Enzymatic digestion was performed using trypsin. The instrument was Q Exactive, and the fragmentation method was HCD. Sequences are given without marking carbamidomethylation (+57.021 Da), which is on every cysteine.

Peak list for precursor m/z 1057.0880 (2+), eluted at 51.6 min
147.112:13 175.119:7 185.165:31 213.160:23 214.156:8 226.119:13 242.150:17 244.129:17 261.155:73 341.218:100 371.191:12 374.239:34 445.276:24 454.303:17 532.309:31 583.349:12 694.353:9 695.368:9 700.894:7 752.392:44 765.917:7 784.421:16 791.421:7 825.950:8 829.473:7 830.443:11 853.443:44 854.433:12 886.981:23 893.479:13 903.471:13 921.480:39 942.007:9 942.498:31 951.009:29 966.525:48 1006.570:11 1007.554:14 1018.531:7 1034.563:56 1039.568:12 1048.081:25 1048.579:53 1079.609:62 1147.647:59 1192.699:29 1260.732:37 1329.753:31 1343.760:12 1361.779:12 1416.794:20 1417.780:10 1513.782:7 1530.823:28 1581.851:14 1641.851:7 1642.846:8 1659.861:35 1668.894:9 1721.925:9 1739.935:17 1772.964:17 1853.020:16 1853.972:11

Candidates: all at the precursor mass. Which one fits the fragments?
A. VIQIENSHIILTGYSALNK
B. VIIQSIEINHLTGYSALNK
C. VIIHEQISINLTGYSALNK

A
How many b and y ions does each candidate match? 35 for A, 23 for B and 21 for C.

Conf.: near certain
Peak identities: 147.112 [y1], 185.165 [a2], 213.160 [b2], 214.156 [int(IQ-CO)], 242.150 [int(IQ)], 244.129 [y2-NH3], 261.155 [y2], 341.218 [b3], 371.191 [int(QIE)], 374.239 [y3], 445.276 [y4], 454.303 [b4], 532.309 [y5], 583.349 [b5], 695.368 [y6], 700.894 [b13-H2O++], 752.392 [y7], 765.917 [y14++], 784.421 [b7], 825.950 [b15-H2O++], 830.443 [y15++], 853.443 [y8], 886.981 [y16++], 893.479 [a8], 903.471 [b8-H2O], 921.480 [b8], 942.007 [y17-H2O++], 942.498 [y17-NH3++], 951.009 [y17++], 966.525 [y9], 1006.570 [a9], 1007.554 [y18++], 1034.563 [b9], 1048.081 [parent-H2O++], 1048.579 [parent-NH3++], 1079.609 [y10], 1147.647 [b10], 1192.699 [y11], 1260.732 [b11], 1329.753 [y12], 1343.760 [b12-H2O], 1361.779 [b12], 1416.794 [y13], 1530.823 [y14], 1581.851 [b14], 1641.851 [y15-H2O], 1642.846 [y15-NH3], 1659.861 [y15], 1668.894 [b15], 1721.925 [b16-H2O], 1739.935 [b16], 1772.964 [y16], 1853.020 [b17]